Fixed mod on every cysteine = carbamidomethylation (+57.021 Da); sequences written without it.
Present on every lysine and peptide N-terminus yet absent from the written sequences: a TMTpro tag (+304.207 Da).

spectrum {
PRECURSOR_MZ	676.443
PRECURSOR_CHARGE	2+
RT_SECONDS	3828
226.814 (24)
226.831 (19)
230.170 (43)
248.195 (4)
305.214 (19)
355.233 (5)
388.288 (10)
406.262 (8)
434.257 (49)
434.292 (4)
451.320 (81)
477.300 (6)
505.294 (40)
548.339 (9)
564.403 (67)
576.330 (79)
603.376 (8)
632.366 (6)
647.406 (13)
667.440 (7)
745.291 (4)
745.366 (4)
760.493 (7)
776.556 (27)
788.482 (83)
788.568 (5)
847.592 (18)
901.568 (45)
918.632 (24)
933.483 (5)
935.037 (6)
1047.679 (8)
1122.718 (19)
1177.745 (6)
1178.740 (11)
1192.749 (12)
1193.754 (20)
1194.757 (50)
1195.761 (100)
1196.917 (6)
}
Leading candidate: EAAVILK
Chance of being right: 98%
Mods: only the fixed ones
Elemental formula: C50[13C]14H112N10[15N]4O16
Backbone bonds with an ion: 5 of 6
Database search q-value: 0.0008
From protein: DNA repair protein RecN (recN, Q6MII4)
Protein's organism: Bdellovibrio bacteriovorus
Order not shown by the fragments: V4-I5
Labelled peaks: 451.320 -> y1, 564.403 -> y2, 776.556 -> y4, 847.592 -> y5, 918.632 -> y6, 434.257 -> b1, 505.294 -> b2, 576.330 -> b3, 788.482 -> b5, 901.568 -> b6, 434.292 -> y1-NH3, 406.262 -> a1, 477.300 -> a2, 548.339 -> a3, 760.493 -> a5, 667.440 -> parent-H2O++, 355.233 -> int. AAVI, 305.214 -> intact tag

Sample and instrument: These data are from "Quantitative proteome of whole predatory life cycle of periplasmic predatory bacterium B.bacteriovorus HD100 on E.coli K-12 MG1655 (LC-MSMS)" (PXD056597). The sample was sourced from Bdellovibrio bacteriovorus HD100. Recorded for this sample: strain: HD100 and K-12 MG1655; material: cell pellet; genotype: wild type; medium: Ca/HEPES buffer. Digested with trypsin. Which instrument? Orbitrap Fusion Lumos.